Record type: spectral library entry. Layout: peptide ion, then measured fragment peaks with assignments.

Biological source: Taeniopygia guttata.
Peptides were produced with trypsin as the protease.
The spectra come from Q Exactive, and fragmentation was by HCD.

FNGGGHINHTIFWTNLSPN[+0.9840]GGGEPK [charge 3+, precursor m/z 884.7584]
[199.181, 104]
[201.123, 67] LS internal
[208.359, 59]
[216.098, 73] TN internal
[218.151, 67]
[228.134, 75] IN internal
[233.164, 100] IF-CO internal
[235.075, 56]
[235.108, 84]
[242.151, 81]
[244.167, 354] y_2
[254.151, 57]
[258.143, 62]
[261.160, 71] IF internal
[262.120, 62] b_2
[319.198, 202]
[432.285, 94]
[454.231, 60]
[513.200, 334]
[544.267, 429] y_6
[574.787, 57] b_11++
[600.223, 77]
[659.298, 311] y_7
[662.334, 66]
[689.420, 78]
[756.353, 999] y_8
[843.385, 310] y_9
[956.468, 95] y_10
[1017.462, 59] b_10-H2O
[1035.479, 99] b_10
[1053.480, 59] y_11-NH3
[1070.501, 283] y_11
[1131.528, 73] b_11-NH3
[1148.552, 189] b_11
[1171.551, 291] y_12
[1172.571, 90]
[1295.631, 250] b_12
[1296.611, 82]
[1357.660, 91] y_13
[1358.621, 80]
ID confidence: 98%